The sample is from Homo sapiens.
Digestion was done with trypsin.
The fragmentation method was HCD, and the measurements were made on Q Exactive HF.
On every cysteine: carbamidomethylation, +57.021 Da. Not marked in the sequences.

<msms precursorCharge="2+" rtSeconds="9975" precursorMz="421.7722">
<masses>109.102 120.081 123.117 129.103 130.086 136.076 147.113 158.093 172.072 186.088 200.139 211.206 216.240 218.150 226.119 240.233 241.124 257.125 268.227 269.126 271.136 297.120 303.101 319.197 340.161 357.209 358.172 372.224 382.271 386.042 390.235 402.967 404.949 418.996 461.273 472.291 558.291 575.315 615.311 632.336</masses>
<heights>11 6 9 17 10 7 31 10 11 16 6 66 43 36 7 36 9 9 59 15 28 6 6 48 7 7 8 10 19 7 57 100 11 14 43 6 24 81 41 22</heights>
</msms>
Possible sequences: {"(+210.20)-GNAATAK": "fairly confident, 90%"}
Modifications: myristoylation on the N-terminus
Chemical formula: C39H71N9O11
Precursor error: +3.0 ppm
From protein: cAMP-dependent protein kinase catalytic subunit beta (PRKACB, P22694)
Organism: Homo sapiens
Peaks accounted for: 129.10 [y_1-H2O+], 130.09 [y_1-NH3+], 147.11 [y_1+], 158.09 [internal NA-CO], 186.09 [internal NA], 200.14 [y_2-H2O+], 218.15 [y_2+], 240.23 [a_1+], 257.13 [internal NAA], 268.23 [b_1+], 319.20 [y_3+], 358.17 [internal NAAT], 372.22 [y_4-H2O+], 382.27 [b_2+], 390.24 [y_4+], 461.27 [y_5+], 558.29 [y_6-NH3+], 575.32 [y_6+]